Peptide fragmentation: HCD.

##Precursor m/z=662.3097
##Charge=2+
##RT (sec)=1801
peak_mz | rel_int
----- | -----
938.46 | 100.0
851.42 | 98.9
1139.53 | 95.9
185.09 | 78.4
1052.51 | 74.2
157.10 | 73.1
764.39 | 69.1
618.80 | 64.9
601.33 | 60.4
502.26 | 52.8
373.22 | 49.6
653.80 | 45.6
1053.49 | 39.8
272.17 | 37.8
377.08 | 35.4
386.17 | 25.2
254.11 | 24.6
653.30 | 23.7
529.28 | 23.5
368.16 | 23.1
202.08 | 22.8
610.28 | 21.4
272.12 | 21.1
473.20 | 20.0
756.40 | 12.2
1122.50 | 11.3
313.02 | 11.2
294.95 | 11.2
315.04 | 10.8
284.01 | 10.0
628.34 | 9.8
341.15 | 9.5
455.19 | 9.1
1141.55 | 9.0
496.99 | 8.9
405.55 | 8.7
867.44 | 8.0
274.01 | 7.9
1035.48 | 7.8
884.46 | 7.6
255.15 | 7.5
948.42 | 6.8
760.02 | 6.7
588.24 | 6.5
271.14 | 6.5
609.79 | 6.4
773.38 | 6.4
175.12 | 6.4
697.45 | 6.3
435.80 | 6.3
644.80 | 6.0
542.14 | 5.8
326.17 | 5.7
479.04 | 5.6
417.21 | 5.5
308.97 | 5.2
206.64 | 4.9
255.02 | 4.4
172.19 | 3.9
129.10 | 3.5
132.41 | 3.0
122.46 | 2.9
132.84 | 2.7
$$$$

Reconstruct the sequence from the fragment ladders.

For the precursor at m/z 662.3097 in charge state 2+, the neutral mass is 1322.605 Da.

Reading the y ions from the C-terminus, with water plus a proton (19.018) as the start:
y1 175.12: +156.10 = R
y2 272.17: +97.05 = P
y3 373.22: +101.05 = T
y4 502.26: +129.04 = E
y5 601.33: +99.07 = V
y6 764.39: +163.06 = Y
y7 851.42: +87.03 = S
y8 938.46: +87.04 = S
y9 1052.51: +114.05 = N
y10 1139.53: +87.02 = S
Intact peptide (MH+) less the final y ion: 184.08 = a gap consistent with P + S

b series, read from the N-terminus, starting from a proton (1.007):
b2 185.09: +184.08 = a gap consistent with P + S
b3 272.12: +87.03 = S
b4 386.17: +114.05 = N
b5 473.20: +87.03 = S

Partial sequence: [184.08 Da]SNSSYVETPR.

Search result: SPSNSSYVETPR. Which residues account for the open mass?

184.08: SP, 184.085 by calculation
The peptide's calculated mass is 1322.610 Da.

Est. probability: 99%
Peaks accounted for: a2 = 157.10, y1 = 175.12, b2 = 185.09, int SN = 202.08, b3-H2O = 254.11, y2-NH3 = 255.15, b3 = 272.12, y2 = 272.17, b4-H2O = 368.16, y3 = 373.22, b4 = 386.17, y7-H2O^2 = 417.21, b5-H2O = 455.19, b5 = 473.20, y4 = 502.26, y5 = 601.33, y11-H2O^2 = 609.79, y11-NH3^2 = 610.28, y11^2 = 618.80, precursor-H2O^2 = 653.30, precursor-NH3^2 = 653.80, y6 = 764.39, y7 = 851.42, y8 = 938.46, y9-NH3 = 1035.48, y9 = 1052.51, y10-NH3 = 1122.50, y10 = 1139.53